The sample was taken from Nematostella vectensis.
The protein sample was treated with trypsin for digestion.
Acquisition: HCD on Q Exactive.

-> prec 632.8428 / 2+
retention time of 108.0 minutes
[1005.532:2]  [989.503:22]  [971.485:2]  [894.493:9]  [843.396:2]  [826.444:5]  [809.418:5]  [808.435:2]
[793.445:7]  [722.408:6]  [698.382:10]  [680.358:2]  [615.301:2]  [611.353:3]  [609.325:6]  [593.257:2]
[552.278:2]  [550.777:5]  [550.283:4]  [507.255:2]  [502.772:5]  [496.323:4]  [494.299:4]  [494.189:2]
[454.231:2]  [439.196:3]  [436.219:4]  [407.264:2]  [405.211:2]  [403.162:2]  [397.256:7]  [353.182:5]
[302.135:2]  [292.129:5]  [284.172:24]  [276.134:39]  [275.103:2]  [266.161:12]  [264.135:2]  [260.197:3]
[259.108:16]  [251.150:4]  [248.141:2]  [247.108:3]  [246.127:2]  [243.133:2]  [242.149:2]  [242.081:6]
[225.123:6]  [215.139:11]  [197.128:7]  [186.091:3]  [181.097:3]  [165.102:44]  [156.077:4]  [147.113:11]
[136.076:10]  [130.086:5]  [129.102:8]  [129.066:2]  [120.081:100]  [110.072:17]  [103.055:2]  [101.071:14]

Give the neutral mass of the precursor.
Result 1263.671 Da; calc: (m/z − 1.00728) × 2.

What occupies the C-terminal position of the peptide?
K, that is, lysine.

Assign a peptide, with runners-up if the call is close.
ELQTALDSFLK - 99%

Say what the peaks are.
y1 (147.113); y2 (260.197); y3 (407.264); y4 (494.299); y5 (609.325); y6 (722.408); y7 (793.445); y8 (894.493); b2 (243.133); y1-H2O (129.102); y1-NH3 (130.086); y9-NH3 (1005.532); y9-H2O++ (502.772); b2-H2O (225.123); b3-H2O (353.182); b4-H2O (454.231); a2 (215.139); imm Q (101.071); imm F (120.081)

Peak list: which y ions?
y1, y2, y3, y4, y5, y6, y7 and y8.